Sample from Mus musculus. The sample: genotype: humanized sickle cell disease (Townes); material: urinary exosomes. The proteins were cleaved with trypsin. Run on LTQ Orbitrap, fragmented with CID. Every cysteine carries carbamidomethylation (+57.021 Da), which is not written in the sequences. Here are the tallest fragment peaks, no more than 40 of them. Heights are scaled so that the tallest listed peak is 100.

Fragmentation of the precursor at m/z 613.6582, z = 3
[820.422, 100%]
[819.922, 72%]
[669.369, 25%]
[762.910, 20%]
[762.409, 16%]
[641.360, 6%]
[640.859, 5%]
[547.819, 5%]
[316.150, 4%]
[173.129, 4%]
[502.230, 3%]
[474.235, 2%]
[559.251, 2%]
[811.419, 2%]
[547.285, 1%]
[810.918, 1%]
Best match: SLDWGWGQAISHQLLK
Confidence: very likely
Molecular formula: C85H127N23O23
Monoisotopic mass: 1837.9475 Da
Mass error: +2.9 ppm
Matched intensity: 100%
Cleavages seen: 5 of 15
Order not fixed by the main ion series: S1-L2, G7-K16
Explained peaks: 820.422 y14++ iso1; 819.922 y14++; 669.369 y12++; 762.910 y13++ iso1; 762.409 y13++; 641.360 y11++ iso1; 640.859 y11++; 547.819 y10++; 316.150 b3; 173.129 a2; 502.230 b4; 474.235 a4; 559.251 b5; 811.419 y14-H2O++ iso1; 810.918 y14-H2O++